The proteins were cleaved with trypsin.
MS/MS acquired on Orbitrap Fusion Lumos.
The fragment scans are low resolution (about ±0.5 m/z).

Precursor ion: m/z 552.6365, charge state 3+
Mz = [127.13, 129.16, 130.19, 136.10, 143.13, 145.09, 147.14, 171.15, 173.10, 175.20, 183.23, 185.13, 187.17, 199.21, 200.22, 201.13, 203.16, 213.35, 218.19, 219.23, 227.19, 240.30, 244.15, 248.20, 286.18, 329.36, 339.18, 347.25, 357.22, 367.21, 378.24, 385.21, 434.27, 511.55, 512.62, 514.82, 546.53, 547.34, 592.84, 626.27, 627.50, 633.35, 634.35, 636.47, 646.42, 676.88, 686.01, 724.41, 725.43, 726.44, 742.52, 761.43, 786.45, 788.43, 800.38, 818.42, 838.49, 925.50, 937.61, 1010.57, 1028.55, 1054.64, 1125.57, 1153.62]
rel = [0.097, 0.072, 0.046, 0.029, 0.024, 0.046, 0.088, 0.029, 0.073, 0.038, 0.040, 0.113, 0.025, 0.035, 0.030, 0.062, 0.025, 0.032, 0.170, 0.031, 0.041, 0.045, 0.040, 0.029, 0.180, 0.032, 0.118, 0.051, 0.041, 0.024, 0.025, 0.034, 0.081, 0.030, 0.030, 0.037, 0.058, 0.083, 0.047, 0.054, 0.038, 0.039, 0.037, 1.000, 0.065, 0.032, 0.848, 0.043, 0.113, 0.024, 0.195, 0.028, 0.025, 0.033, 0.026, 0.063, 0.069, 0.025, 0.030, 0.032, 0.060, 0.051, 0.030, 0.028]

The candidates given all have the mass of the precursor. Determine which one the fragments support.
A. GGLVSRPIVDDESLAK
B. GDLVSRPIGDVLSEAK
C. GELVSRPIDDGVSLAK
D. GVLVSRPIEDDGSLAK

GDLVSRPIGDVLSEAK, candidate B. b and y ions matched in the spectrum: 4 for A, 21 for B, 4 for C and 3 for D.

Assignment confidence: 0.99
Marked peaks:
- y1-H2O, 129.16
- a2, 145.09
- y1, 147.14
- b2, 173.10
- y2-NH3, 201.13
- y2, 218.19
- b3, 286.18
- y3, 347.25
- b4-H2O, 367.21
- b4, 385.21
- y4, 434.27
- y10++, 514.82
- y5, 547.34
- y11++, 592.84
- y12++, 636.47
- y6, 646.42
- y13++, 686.01
- b7, 725.43
- b7 M+1, 726.44
- y14++, 742.52
- y7, 761.43
- y8, 818.42
- b8, 838.49
- b10, 1010.57
- y10, 1028.55